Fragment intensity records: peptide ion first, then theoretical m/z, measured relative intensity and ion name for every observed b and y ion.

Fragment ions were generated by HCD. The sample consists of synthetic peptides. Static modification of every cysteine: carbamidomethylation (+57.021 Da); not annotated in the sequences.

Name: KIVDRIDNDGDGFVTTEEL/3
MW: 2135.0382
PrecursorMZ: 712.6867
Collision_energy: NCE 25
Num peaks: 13
132.102 470 y1
261.145 255 y2
390.187 51 y3
535.285 48 b9(2+)
592.282 98 y5
621.310 83 b11(2+)
649.820 108 b12(2+)
723.355 753 b13(2+)
772.889 999 b14(2+)
823.413 600 b15(2+)
873.936 226 b16(2+)
938.458 767 b17(2+)
1002.979 724 b18(2+)

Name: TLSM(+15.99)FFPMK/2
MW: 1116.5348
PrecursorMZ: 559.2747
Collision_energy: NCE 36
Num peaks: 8
147.113 266 y1
215.139 201 b2
278.153 122 y2
375.206 999 y3
522.274 214 y4
669.343 169 y5
816.378 49 y6
903.410 253 y7

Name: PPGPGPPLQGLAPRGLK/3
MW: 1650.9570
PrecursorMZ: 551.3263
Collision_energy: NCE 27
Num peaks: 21
147.113 350 y1
159.113 124 y3(2+)
252.134 525 b3
321.208 217 y6(2+)
377.750 127 y7(2+)
406.208 371 b5
406.261 350 y8(2+)
470.290 219 y9(2+)
503.261 248 b6
570.372 868 y5
641.409 787 y6
700.922 166 y14(2+)
713.398 865 b8
729.433 252 y15(2+)
753.433 288 b16(2+)
754.493 222 y7
777.959 238 y16(2+)
811.515 999 y8
841.457 186 b9
898.478 547 b10
939.573 261 y9

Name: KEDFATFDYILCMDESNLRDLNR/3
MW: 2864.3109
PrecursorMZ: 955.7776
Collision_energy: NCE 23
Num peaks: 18
175.119 6 y1
373.172 8 b3
402.246 4 y3
494.270 9 y8(2+)
520.240 6 b4
558.791 14 y9(2+)
591.277 11 b5
692.325 10 b6
839.393 6 b7
954.420 9 b8
956.456 999 y15(2+)
1013.970 11 y16(2+)
1087.504 15 y17(2+)
1138.028 24 y18(2+)
1173.546 17 y19(2+)
1247.080 13 y20(2+)
1304.594 22 y21(2+)
1369.115 17 y22(2+)

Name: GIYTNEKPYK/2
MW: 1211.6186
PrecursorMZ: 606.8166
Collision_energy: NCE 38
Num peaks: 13
147.113 396 y1
171.113 230 b2
310.176 197 y2
334.176 49 b3
389.708 34 y6(2+)
407.229 999 y3
440.232 81 y7(2+)
521.764 73 y8(2+)
535.324 272 y4
664.366 122 y5
778.409 307 y6
879.457 480 y7
1042.520 209 y8

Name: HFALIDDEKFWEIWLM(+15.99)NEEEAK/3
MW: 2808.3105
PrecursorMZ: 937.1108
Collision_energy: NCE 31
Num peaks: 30
147.113 135 y1
218.150 181 y2
285.135 999 b2
347.193 71 y3
356.172 254 b3
469.256 380 b4
476.235 93 y4
582.340 228 b5
605.278 64 y5
608.803 152 b10(2+)
697.367 120 b6
719.321 181 y6
766.364 205 b12(2+)
812.394 220 b7
822.906 159 b13(2+)
866.356 240 y7
915.946 96 b14(2+)
941.436 280 b8
972.488 75 b15(2+)
979.440 350 y8
1069.531 134 b9
1165.519 460 y9
1216.600 68 b10
1263.099 106 y20(2+)
1278.604 245 y10
1336.633 64 y21(2+)
1407.646 178 y11
1531.722 71 b12
1593.725 154 y12
1740.794 62 y13

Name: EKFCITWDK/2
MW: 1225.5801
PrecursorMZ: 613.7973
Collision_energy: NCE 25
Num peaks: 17
147.113 159 y1
258.145 90 b2
262.140 158 y2
405.213 148 b3
448.219 151 y3
485.229 36 y7(2+)
549.267 567 y4
549.276 567 y8(2+)
565.244 36 b4
662.351 164 y5
678.328 50 b5
779.376 33 b6
822.381 396 y6
965.455 31 b7
969.450 999 y7
1080.482 96 b8
1097.545 5 y8